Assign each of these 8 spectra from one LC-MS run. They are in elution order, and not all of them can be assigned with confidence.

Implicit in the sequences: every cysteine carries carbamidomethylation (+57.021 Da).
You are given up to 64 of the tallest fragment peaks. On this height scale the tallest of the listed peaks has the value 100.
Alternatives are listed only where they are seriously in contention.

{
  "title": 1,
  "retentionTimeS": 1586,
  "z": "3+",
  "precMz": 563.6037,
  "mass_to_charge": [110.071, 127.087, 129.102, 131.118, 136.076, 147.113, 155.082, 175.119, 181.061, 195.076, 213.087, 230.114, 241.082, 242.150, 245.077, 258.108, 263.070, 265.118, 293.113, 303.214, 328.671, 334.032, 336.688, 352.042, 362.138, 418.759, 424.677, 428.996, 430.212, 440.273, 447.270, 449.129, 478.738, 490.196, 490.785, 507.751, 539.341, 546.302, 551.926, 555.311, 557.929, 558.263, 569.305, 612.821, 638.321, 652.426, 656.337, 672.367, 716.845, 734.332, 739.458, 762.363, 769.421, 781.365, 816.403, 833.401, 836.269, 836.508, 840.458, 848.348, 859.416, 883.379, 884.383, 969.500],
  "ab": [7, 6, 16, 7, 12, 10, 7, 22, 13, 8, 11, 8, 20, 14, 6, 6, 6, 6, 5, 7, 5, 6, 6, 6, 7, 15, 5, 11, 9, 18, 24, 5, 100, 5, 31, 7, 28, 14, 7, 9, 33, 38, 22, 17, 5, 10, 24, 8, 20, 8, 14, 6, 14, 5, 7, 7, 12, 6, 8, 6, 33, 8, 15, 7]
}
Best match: M[+15.9949]DVQTQEALSPTSHK as its M+1 isotope (very high)
Explained peaks:
110.071,imm(H)
129.102,y1-H2O
147.113,y1
263.070,b2
328.671,y6²⁺
362.138,b3
490.196,b4
569.305,y5
638.321,y6-H2O
656.337,y6
769.421,y7
840.458,y8
848.348,b7
969.500,y9

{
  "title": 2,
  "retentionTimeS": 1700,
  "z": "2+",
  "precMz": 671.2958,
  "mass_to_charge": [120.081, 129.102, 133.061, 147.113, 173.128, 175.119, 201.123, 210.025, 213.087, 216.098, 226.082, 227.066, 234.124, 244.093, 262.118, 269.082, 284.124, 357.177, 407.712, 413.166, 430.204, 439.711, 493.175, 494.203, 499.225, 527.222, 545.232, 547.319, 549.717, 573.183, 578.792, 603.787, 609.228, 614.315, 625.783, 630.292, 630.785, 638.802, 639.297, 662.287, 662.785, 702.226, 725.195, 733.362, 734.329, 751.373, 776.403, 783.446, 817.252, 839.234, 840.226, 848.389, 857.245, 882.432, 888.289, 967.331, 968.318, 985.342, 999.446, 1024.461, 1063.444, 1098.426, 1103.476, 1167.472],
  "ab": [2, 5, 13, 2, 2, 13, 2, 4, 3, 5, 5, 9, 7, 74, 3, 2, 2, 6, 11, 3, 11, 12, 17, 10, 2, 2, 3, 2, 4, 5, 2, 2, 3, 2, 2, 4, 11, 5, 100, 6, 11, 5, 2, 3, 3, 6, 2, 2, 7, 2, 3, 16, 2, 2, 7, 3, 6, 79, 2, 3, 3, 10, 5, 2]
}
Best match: NFSDLRN[+0.9840]GM[+15.9949]DR (low)
Explained peaks:
120.081,imm(F)
175.119,y1
234.124,a2
262.118,b2
407.712,y7-CH4SO²⁺
430.204,y4-CH4SO
439.711,y7²⁺
494.203,y4
545.232,y5-CH4SO
609.228,y5
639.297,p-CH4SO²⁺
662.287,p-H2O²⁺
662.785,p-NH3²⁺
733.362,b6
848.389,b7
1063.444,y9-NH3
1103.476,b10-CH4SO
1167.472,b10

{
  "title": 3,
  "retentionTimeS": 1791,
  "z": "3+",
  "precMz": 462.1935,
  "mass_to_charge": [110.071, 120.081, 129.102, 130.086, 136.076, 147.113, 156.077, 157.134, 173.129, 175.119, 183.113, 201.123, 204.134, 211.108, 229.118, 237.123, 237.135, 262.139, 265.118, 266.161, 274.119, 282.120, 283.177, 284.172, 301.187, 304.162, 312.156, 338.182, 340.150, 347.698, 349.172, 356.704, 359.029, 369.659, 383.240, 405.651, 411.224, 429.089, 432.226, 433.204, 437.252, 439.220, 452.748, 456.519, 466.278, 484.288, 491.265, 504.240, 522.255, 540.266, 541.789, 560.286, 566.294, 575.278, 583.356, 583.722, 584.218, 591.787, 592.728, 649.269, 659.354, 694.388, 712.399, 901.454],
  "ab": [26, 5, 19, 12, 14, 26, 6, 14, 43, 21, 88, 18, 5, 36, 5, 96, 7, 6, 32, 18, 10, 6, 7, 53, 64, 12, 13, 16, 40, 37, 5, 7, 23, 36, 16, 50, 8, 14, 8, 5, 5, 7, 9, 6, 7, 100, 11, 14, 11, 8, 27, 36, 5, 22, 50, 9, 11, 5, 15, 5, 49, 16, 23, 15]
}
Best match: SLQEQADAAEER, carrying a calcium ion in place of two protons (+37.947 Da) at an undetermined site (high)
Explained peaks:
173.129,a2
175.119,y1
183.113,b2-H2O
201.123,b2
301.187,a3
304.162,y2
312.156,b3-NH3
433.204,y3
456.519,p-NH3³⁺
504.240,y4
575.278,y5
583.722,y10-H2O²⁺
584.218,y10-NH3²⁺
592.728,y10²⁺
649.269,y11²⁺

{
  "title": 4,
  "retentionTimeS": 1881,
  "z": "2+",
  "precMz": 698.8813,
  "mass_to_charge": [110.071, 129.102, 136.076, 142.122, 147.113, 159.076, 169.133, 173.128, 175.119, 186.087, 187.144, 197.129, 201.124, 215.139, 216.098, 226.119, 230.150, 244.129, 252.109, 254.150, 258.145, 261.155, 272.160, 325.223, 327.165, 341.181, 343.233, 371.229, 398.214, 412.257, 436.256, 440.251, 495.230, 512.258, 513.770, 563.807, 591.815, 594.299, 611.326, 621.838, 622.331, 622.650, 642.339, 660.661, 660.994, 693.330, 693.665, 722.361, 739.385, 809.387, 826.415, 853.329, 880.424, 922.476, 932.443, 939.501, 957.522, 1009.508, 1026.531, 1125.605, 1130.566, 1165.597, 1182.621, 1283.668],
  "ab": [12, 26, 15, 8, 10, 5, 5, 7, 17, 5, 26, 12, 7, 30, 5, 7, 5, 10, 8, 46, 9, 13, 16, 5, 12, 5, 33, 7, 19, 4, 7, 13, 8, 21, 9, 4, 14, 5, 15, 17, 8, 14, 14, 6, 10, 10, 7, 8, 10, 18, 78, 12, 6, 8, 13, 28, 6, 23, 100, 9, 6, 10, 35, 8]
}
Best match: LTGVSISQVNHNK (very high)
Explained peaks:
110.071,imm(H)
129.102,y1-H2O
147.113,y1
159.076,internal TG
173.128,internal SI-CO
187.144,a2
197.129,b2-H2O
201.124,internal SI
215.139,b2
216.098,internal SQ
244.129,y2-NH3
252.109,internal NH
254.150,b3-H2O
258.145,internal TGV
261.155,y2
272.160,b3
343.233,a4
371.229,b4
398.214,y3
440.251,b5-H2O
495.230,y4-NH3
512.258,y4
513.770,y9²⁺
591.815,y11²⁺
594.299,y5-NH3
611.326,y5
642.339,y12²⁺
722.361,y6-NH3
739.385,y6
809.387,y7-NH3
826.415,y7
922.476,y8-NH3
939.501,y8
1009.508,y9-NH3
1026.531,y9
1125.605,y10
1165.597,y11-NH3
1182.621,y11
1283.668,y12

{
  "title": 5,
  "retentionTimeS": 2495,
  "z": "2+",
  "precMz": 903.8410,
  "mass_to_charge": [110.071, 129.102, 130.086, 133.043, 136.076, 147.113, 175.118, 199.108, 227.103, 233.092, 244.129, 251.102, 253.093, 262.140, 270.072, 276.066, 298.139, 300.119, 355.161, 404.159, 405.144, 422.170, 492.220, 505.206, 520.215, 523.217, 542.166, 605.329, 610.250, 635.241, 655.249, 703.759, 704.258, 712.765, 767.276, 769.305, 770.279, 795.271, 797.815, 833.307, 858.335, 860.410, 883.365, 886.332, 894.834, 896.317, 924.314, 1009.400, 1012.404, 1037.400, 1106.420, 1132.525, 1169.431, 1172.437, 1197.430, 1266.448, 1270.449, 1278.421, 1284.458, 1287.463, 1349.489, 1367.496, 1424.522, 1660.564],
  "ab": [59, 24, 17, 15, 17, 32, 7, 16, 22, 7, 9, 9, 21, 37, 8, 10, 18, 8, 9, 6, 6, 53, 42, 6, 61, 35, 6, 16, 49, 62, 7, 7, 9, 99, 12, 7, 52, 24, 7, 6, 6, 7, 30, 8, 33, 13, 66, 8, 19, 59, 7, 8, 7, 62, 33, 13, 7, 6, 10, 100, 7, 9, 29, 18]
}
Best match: DN[-17.0265]GLHDCELCSTCDK (moderate)
Explained peaks:
110.071,imm(H)
129.102,y1-H2O
130.086,y1-NH3
133.043,imm(C(cam))
147.113,y1
244.129,y2-H2O
253.093,internal HD
262.140,y2
270.072,b3
276.066,internal DC
404.159,y3-H2O
405.144,y3-NH3
422.170,y3
492.220,a5
505.206,y4-H2O
520.215,b5
523.217,y4
542.166,internal HDCE
610.250,y5
635.241,b6
703.759,y11-H2O²⁺
704.258,y11-NH3²⁺
712.765,y11²⁺
767.276,a7
769.305,y12²⁺
770.279,y6
795.271,b7
797.815,y13²⁺
883.365,y7
894.834,p-H2O²⁺
896.317,a8
924.314,b8
1009.400,a9
1012.404,y8
1037.400,b9
1169.431,a10
1172.437,y9
1197.430,b10
1266.448,b11-H2O
1284.458,b11
1287.463,y10
1367.496,b12-H2O
1424.522,y11
1660.564,b14

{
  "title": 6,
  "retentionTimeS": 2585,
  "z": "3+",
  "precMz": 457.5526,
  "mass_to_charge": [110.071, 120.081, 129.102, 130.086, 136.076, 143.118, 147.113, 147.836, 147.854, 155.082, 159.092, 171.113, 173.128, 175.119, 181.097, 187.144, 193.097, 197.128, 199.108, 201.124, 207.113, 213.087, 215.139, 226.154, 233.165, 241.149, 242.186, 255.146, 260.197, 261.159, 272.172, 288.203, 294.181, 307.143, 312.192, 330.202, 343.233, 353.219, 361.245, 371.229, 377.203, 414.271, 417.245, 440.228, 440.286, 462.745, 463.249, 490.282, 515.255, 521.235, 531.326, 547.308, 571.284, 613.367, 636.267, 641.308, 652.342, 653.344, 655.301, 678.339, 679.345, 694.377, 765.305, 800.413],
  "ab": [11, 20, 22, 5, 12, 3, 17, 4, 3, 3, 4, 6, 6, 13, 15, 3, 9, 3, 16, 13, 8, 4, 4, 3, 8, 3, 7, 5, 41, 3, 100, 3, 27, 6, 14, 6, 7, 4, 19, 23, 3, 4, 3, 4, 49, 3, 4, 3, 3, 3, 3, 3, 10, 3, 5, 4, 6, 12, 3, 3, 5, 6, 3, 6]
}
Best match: PKWPPEDDVCK (high)
Explained peaks:
129.102,y1-H2O
130.086,y1-NH3
147.113,y1
159.092,imm(W)
226.154,b2
255.146,b4²⁺
307.143,y2
521.235,y4
636.267,y5
765.305,y6

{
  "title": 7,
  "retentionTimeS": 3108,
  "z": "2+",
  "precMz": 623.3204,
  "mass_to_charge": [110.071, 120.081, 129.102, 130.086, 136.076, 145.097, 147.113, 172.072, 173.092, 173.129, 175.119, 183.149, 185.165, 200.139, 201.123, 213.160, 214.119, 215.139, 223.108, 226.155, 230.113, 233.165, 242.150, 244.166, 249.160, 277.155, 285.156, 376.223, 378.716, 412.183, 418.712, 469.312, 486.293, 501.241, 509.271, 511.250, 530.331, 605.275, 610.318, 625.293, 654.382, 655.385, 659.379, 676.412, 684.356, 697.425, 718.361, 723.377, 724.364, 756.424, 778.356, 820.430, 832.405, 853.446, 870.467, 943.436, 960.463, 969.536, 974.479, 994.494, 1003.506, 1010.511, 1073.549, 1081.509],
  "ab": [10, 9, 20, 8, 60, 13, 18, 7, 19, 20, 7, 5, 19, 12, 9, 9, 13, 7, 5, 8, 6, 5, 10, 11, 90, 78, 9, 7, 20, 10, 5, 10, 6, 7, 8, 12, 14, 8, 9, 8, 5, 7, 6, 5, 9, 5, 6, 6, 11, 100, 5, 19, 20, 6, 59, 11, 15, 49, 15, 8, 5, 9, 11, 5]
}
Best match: TALQNLEEAEK (high)
Explained peaks:
129.102,y1-H2O
130.086,y1-NH3
145.097,a2
147.113,y1
173.092,b2
511.250,b5-NH3
605.275,y5
718.361,y6
832.405,y7
943.436,y8-NH3
960.463,y8
1073.549,y9
1081.509,b10-H2O

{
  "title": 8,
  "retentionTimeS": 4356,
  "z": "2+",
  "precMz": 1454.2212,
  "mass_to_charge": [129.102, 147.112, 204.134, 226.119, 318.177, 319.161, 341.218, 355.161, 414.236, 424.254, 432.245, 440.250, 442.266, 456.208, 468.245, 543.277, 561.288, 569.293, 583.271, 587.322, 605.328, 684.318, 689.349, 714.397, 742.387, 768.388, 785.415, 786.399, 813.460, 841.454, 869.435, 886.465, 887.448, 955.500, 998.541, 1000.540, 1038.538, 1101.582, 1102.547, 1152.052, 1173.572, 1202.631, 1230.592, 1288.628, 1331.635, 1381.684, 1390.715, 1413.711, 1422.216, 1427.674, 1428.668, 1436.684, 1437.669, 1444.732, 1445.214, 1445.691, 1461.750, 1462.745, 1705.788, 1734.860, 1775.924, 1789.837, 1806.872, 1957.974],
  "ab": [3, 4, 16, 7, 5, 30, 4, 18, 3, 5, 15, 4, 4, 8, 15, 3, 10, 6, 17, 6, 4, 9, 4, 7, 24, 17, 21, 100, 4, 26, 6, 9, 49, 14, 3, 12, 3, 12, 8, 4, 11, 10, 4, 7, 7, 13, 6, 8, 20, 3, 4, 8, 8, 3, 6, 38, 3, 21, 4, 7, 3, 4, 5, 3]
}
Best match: IVQTYHVNM[+15.9949]AGTNPYTTITPQEIN[+0.9840]GK (very high)
Explained peaks:
129.102,y1-H2O
147.112,y1
204.134,y2
226.119,internal PQ
319.161,y3
341.218,b3
355.161,internal PQE
414.236,y4-H2O
424.254,b4-H2O
432.245,y4
440.250,internal ITPQ
442.266,b4
456.208,internal TPQE
468.245,internal PQEI
543.277,y5-H2O
561.288,y5
583.271,internal PQEIN[+0.9840]
587.322,b5-H2O
605.328,b5
689.349,y6
714.397,a6
742.387,b6
768.388,y7-H2O
786.399,y7
813.460,a7
841.454,b7
869.435,y8-H2O
887.448,y8
955.500,b8
1000.540,y9
1038.538,b9-CH4SO
1101.582,y10
1102.547,b9
1152.052,y21²⁺
1173.572,b10
1202.631,y11
1230.592,b11
1331.635,b12
1381.684,b13-CH4SO
1422.216,p-CH4SO²⁺
1427.674,b13-H2O
1428.668,b13-NH3
1444.732,y13-H2O
1445.214,p-H2O²⁺
1445.691,b13
1462.745,y13
1705.788,b15
1734.860,y16
1789.837,b16-NH3

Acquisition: Origin (species): Mus musculus. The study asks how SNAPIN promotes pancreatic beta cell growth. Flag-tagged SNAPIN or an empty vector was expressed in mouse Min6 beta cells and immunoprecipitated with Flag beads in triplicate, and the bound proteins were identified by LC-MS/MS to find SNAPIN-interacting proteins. Anti-Flag immunoprecipitation eluates from Min6 cells were reduced with DTT, alkylated with iodoacetamide, digested with trypsin on 10 kDa filters (FASP), desalted on StageTips, and analysed by shotgun LC-MS/MS on an Orbitrap Fusion Lumos. Conditions of this sample: strain: Min6; material: pancreatic beta cell line cells; treatment: anti-Flag pull-down; extract: Flag immunoprecipitation eluate. For digestion, trypsin was used. The spectra come from Orbitrap Fusion Lumos, and fragmentation was by HCD.